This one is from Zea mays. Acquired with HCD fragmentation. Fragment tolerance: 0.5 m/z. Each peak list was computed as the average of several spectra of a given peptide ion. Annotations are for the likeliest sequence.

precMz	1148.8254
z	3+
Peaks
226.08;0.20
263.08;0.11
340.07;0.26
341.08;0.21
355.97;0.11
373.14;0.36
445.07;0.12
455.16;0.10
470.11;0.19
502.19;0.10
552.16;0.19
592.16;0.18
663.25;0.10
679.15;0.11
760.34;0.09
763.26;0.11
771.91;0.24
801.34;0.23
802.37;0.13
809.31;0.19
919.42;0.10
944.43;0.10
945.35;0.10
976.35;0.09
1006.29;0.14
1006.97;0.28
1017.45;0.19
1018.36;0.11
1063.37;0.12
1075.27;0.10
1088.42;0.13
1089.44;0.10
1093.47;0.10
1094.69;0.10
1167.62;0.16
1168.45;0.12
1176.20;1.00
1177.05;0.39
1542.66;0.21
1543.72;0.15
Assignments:
263.08: b2
373.14: y3
445.07: b4-H2O
502.19: y4
592.16: b5
679.15: b6
760.34: b7-H2O
771.91: y14++
801.34: y7
802.37: y7 isotope
976.35: b9-H2O
1006.29: y18++
1017.45: y9
1018.36: y9 isotope
1063.37: y19++
1088.42: y10
1089.44: y10 isotope
1093.47: b10
1167.62: y21-H2O++
1176.20: y21++
1542.66: y14
1543.72: y14 isotope
Possible identities: {"DM(ox)SLESVSEVPQ(deam)NPDQEPDQNASEGNQEPTR": "low", "DM(ox)SLESVSEVPQNPDQ(deam)EPDQNASEGNQEPTR": "very low", "DM(ox)SLESVSEVPQN(deam)PDQEPDQNASEGNQEPTR": "very low", "DM(ox)SLESVSEVPQNPDQEPDQN(deam)ASEGNQEPTR": "very low"}
Same sequence; the site is what is uncertain.